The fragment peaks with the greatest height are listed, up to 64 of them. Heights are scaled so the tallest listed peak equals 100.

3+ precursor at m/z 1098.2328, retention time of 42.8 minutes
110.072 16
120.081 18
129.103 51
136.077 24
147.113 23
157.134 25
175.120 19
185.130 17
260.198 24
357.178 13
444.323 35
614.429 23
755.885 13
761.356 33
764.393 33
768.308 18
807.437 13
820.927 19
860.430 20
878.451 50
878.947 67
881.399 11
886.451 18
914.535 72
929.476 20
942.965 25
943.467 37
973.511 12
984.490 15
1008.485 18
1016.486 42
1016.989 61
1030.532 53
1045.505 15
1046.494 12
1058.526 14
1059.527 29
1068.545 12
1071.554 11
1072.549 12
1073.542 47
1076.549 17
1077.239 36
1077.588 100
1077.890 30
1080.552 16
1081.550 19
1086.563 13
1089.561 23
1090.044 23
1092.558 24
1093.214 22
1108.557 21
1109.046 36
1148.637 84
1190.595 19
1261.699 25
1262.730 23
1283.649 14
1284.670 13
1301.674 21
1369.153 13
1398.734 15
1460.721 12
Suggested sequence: ALSEEKRDELLNEIDEM[Oxidation]IAYGQDGIALIK
Confidence in the match: high, 99%
Precursor mass error: +6.7 ppm; Matched intensity: 58%; Cleavages seen: 18 of 28; Precursor neutral mass: 3291.677 Da
Explained peaks:
110.072 16 ?
120.081 18 ?
129.103 51 y_1-H2O+
136.077 24 Imm-Y
147.113 23 y_1+
157.134 25 a_2+
175.120 19 ?
185.130 17 b_2+
260.198 24 y_2+
357.178 13 int. LNE
444.323 35 y_4+
614.429 23 y_6+
755.885 13 b_13-NH3++
761.356 33 ?
764.393 33 b_13++
768.308 18 ?
807.437 13 ?
820.927 19 b_14++
860.430 20 ?
878.451 50 b_15++
878.947 67 b_15++ M+1
881.399 11 ?
886.451 18 ?
914.535 72 y_9+
929.476 20 b_8+
942.965 25 b_16++
943.467 37 b_16++ M+1
973.511 12 ?
984.490 15 ?
1008.485 18 ?
1016.486 42 b_17++
1016.989 61 b_17++ M+1
1030.532 53 ?
1045.505 15 ?
1046.494 12 ?
1058.526 14 b_9+
1059.527 29 ?
1068.545 12 ?
1071.554 11 ?
1072.549 12 ?
1073.542 47 ?
1076.549 17 ?
1077.239 36 ?
1077.588 100 y_10+
1077.890 30 ?
1080.552 16 ?
1081.550 19 ?
1086.563 13 ?
1089.561 23 ?
1090.044 23 ?
1092.558 24 prec-NH3+++
1093.214 22 ?
1108.557 21 b_19++
1109.046 36 ?
1148.637 84 y_11+
1190.595 19 ?
1261.699 25 y_12+
1262.730 23 ?
1283.649 14 ?
1284.670 13 b_11+
1301.674 21 ?
1369.153 13 ?
1398.734 15 b_12+
1460.721 12 b_26++

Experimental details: The study's record names Nitratidesulfovibrio vulgaris str. Hildenborough and Methanococcus maripaludis S2. Protease: trypsin. Spectra were recorded on Orbitrap Exploris 480 using HCD fragmentation.